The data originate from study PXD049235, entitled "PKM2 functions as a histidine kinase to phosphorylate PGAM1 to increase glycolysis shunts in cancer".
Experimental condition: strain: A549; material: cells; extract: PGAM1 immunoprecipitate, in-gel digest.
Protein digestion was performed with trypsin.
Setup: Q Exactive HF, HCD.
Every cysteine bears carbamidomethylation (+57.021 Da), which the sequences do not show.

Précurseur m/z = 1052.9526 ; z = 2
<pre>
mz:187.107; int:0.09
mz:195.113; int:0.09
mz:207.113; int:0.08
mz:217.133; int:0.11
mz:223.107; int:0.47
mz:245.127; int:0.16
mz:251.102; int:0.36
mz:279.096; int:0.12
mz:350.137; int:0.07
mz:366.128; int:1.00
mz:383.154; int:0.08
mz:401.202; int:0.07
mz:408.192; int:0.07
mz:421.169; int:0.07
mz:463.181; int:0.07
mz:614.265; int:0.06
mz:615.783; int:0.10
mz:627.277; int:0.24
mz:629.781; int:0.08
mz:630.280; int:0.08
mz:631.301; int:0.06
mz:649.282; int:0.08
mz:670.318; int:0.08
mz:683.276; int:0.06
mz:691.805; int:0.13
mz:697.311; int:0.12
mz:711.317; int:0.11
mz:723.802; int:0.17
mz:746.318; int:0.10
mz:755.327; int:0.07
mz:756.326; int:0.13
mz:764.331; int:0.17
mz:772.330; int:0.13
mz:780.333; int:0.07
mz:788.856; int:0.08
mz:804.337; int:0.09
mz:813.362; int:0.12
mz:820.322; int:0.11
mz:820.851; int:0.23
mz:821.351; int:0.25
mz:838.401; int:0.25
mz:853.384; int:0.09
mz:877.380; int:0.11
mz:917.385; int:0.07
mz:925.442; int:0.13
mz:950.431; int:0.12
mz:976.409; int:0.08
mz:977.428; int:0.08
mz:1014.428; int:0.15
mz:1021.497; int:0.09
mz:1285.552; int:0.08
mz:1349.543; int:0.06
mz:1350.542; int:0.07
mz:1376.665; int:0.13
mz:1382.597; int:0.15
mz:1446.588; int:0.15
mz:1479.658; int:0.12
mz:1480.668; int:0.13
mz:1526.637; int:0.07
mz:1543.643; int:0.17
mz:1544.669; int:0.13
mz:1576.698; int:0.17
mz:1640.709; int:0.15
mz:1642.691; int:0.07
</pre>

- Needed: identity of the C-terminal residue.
  Asparagine, symbol N.

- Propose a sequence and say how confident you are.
  SYDVPPPPM(+15.99)EPDHPFYSN, probability 95%

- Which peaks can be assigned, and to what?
  b3 = 366.128; a2 = 223.107; b2 = 251.102; y14²⁺ M+1 = 821.351; y5 = 627.277; y14²⁺ = 820.851; y13 = 1543.643; y6 = 764.331; y14-CH4SO = 1576.698; y12²⁺ = 723.802; int(PF) = 245.127; y12-CH4SO = 1382.597; y12 = 1446.588; y14 = 1640.709; y13-CH4SO M+1 = 1480.668; y13²⁺ = 772.330; y12-CH4SO²⁺ = 691.805; y13-CH4SO = 1479.658; int(YD) = 279.096; int(PF-CO) = 217.133; y6-H2O = 746.318; int(PP) = 195.113; y11-CH4SO = 1285.552; y14-CH4SO²⁺ = 788.856; y8 = 976.409; y3 = 383.154; int(PFY) = 408.192; y11 M+1 = 1350.542; y13-NH3 = 1526.637; y11 = 1349.543

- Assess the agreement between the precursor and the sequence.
  Computed m/z 1052.9515, giving +1.1 ppm error.

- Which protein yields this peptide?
  Probable phosphoglycerate mutase 4 (PGAM4, Q8N0Y7), residues 118 to 135 (other genes whose proteins hold it: 1).